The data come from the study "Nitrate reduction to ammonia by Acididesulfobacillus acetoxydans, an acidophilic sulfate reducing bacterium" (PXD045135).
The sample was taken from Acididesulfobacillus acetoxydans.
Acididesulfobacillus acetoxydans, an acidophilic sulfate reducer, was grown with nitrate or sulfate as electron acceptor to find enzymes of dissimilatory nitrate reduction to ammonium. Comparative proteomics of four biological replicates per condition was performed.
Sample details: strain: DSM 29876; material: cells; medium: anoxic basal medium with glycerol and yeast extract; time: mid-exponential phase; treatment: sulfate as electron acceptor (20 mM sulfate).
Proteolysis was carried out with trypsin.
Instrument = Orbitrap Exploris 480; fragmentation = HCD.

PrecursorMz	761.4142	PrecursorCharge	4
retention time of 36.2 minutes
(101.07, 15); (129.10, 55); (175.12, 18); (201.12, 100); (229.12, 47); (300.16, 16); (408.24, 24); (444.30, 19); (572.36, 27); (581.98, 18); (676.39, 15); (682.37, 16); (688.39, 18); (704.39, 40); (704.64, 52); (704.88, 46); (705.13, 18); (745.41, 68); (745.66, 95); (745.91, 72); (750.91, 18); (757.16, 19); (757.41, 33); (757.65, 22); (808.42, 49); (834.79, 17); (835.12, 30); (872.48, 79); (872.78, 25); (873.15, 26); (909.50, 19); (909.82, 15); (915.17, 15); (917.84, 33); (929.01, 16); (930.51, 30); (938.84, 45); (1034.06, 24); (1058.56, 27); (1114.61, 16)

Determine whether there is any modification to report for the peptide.
Yes. Modification list: oxidation on M6.

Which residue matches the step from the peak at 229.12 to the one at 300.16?
That is a gap of 71.04, so it matches alanine (A) (residue mass 71.04).

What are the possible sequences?
- DIAQLM(+15.99)KAEGLIKDVETIQDDKQGVIR (confidence 99%)

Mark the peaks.
imm(Q) = 101.07; y1 = 175.12; a2 = 201.12; b2 = 229.12; b3 = 300.16; y7^2 = 408.24; y4 = 444.30; y5 = 572.36; y15^3 = 581.98; y18^3 = 676.39; y25^4 = 704.39; y25^4 isotope = 704.64; y25^4 2nd isotope = 704.88; y25^4 3rd isotope = 705.13; precursor-CH4SO^4 = 745.41; precursor-CH4SO^4 isotope = 745.66; precursor-CH4SO^4 2nd isotope = 745.91; y13^2 = 750.91; precursor-NH3^4 = 757.16; precursor-NH3^4 isotope = 757.41; y14^2 = 808.42; y22^3 = 834.79; y22^3 isotope = 835.12; y15^2 = 872.48; y24^3 = 915.17; y16^2 = 929.01; y8 = 930.51; y25^3 = 938.84; y9 = 1058.56